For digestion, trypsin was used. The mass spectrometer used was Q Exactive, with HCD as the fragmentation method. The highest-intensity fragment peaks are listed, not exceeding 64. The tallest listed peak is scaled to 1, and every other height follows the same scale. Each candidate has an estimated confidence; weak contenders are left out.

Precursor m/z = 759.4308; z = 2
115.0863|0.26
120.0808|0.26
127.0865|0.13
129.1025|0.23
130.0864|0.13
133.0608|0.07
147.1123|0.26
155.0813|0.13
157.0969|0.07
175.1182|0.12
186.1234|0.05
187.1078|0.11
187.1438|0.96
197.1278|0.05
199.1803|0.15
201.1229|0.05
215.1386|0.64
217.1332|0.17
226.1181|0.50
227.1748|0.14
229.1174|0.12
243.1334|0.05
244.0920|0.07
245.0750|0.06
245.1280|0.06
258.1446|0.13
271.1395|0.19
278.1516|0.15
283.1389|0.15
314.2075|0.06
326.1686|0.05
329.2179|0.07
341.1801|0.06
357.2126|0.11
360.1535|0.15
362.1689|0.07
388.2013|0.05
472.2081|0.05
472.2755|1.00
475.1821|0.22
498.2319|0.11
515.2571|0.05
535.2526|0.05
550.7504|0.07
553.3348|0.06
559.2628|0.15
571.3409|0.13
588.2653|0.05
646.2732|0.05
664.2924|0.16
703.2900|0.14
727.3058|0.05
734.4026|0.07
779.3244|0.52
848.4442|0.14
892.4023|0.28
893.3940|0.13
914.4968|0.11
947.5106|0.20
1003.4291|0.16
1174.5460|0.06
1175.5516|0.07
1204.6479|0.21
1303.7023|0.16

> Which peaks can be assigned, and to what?
147.11 -> y(1) | 472.28 -> y(4) | 734.40 -> y(6) | 848.44 -> y(7) | 1204.65 -> y(11) | 1303.70 -> y(12) | 215.14 -> b(2) | 314.21 -> b(3) | 571.34 -> b(6) | 947.51 -> b(9) | 129.10 -> y(1)-H2O | 130.09 -> y(1)-NH3 | 258.14 -> y(2)-H2O | 357.21 -> y(3)-H2O | 197.13 -> b(2)-H2O | 553.33 -> b(6)-H2O | 187.14 -> a(2) | 187.11 -> int. VS | 201.12 -> int. VE-CO | 229.12 -> int. VE | 326.17 -> int. PVE

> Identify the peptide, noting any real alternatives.
TIVSGLVNYVPVEK
Assignment confidence: 0.99
Competing matches: n/a
Likely co-fragmented peptide: VGNPFDDIDQGPQIDEEQMK/3 at m/z 759.01, with 157.10 -> b(2) | 271.14 -> b(3) | 278.15 -> y(2) | 515.26 -> b(5) | 535.25 -> y(4) | 664.29 -> y(5) | 892.40 -> y(7)